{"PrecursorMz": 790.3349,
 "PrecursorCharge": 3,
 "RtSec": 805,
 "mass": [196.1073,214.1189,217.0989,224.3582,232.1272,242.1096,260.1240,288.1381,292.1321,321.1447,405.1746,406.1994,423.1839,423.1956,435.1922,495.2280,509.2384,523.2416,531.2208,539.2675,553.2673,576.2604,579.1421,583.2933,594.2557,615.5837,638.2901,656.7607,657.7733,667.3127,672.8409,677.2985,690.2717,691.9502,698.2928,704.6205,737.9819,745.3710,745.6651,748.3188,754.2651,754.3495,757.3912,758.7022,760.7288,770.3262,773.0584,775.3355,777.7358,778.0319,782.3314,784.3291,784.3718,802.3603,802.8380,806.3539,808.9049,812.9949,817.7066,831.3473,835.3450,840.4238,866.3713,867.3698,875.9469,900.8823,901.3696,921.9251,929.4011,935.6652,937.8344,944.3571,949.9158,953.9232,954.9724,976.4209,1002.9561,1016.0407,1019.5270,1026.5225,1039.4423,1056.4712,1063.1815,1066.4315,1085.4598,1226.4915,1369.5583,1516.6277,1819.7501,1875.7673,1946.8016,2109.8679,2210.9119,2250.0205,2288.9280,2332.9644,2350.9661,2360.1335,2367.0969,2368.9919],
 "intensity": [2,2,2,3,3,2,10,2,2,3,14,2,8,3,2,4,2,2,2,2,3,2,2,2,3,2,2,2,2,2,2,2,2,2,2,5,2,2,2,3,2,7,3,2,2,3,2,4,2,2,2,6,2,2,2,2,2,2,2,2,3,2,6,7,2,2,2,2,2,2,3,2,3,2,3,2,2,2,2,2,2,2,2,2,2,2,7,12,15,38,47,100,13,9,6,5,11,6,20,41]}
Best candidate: [+57.0215]-TTYAGSQSFGSSSC[+57.0215]HSQGYGSR 85%
Mods: carbamidomethylation on the N-terminus and carbamidomethylation on C14
Theoretical neutral mass: 2367.9775 Da
Precursor error: +2.3 ppm
Matched intensity: 59%
Observed mass: 2367.983 Da
Residues whose order the peaks leave open: G5-S6, Q7-S8, S11-H15, Q17-R22
Interpreted peaks:
- 2109.8679: y20
- 1946.8016: y19
- 2368.9919: precursor
- 1875.7673: y18
- 405.1746: b3-H2O
- 2210.9119: y21
- 1516.6277: y14
- 260.1240: b2
- 423.1839: b3
- 1369.5583: y13
- 754.3495: y7
- 866.3713: y16^2
- 784.3291: precursor-H2O^3
- 232.1272: a2
- 748.3188: b7-H2O
- 835.3450: b8-H2O
- 242.1096: b2-H2O
- 656.7607: y12^2
- 1039.4423: b10-H2O
- 900.8823: y17-H2O^2
- 667.3127: y6
- 901.3696: y17-NH3^2

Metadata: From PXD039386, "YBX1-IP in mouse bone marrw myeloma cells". The material is from Mus musculus. The sample: material: bone marrow myeloma cells; treatment: immunoprecipitation with anti-YBX1 antibody; extract: YBX1 immunoprecipitate, in-gel trypsin digest. Digestion was done with trypsin. Peptides were fragmented with CID and the spectra were recorded on Q Exactive HF.